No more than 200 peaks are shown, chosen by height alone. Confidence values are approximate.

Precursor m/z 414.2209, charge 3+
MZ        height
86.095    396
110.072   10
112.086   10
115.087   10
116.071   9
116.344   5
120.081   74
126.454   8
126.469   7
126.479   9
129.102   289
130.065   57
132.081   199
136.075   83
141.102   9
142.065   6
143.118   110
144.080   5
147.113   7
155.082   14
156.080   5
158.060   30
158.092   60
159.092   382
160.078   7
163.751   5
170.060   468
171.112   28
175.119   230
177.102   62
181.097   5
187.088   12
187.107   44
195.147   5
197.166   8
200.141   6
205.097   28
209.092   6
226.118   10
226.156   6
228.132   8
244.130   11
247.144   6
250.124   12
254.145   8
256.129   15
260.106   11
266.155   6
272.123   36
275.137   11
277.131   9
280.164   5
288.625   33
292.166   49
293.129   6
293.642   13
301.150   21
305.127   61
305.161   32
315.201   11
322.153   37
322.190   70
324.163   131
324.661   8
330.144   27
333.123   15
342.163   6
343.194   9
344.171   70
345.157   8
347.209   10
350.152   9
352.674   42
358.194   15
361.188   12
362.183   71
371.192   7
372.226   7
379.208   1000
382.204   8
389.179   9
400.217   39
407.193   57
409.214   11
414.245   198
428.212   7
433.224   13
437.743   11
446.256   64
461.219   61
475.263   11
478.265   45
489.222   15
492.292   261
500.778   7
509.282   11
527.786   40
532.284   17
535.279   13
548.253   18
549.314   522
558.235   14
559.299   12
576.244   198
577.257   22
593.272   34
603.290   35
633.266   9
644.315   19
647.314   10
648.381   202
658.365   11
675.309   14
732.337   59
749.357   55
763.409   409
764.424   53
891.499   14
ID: WYKDVGLGFR
Confidence: 99%
Not ruled out: none close
Mods: none | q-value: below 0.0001 | Protein match: Small ribosomal subunit protein uS17 N-terminal domain-containing protein (SMACR_02834, A0A8S8ZVD6) | Protein positions: 39-48 | Species: Sordaria macrospora | Observed mass: 1239.641 Da | Order taken from the database: none
Interpreted peaks: Imm-L/I (86.095) | Imm-R-NH3 (112.086) | Imm-F (120.081) | Imm-Y (136.075) | internal GL-CO (143.118) | y1-NH3 (158.092) | Imm-W (159.092) | internal GL (171.112) | y1 (175.119) | internal GF-CO (177.102) | internal GF (205.097) | internal KD (244.130) | internal DVG (272.123) | b4-NH3²⁺ (288.625) | internal YK (292.166) | y2-NH3 (305.161) | a2 (322.153) | y2 (322.190) | internal KDV (343.194) | b2 (350.152) | y3-NH3 (362.183) | y3 (379.208) | y7²⁺ (382.204) | internal KDVG (400.217) | internal YKD (407.193) | y8-NH3²⁺ (437.743) | y8²⁺ (446.256) | b3-NH3 (461.219) | y4-NH3 (475.263) | y4 (492.292) | y9²⁺ (527.786) | y5-NH3 (532.284) | y5 (549.314) | b4-NH3 (576.244) | b4 (593.272) | y6 (648.381) | b5-NH3 (675.309) | b6-NH3 (732.337) | b6 (749.357) | y7 (763.409) | y8 (891.499)

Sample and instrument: The origin of the sample is Sordaria macrospora. Conditions of this sample: strain: R19027 (wild type); genotype: wild type; genome: PRJNA391581; material: mycelium; time: 7 days; medium: BMM liquid medium; method: trypsin digestion, pH 8. Proteolysis: trypsin.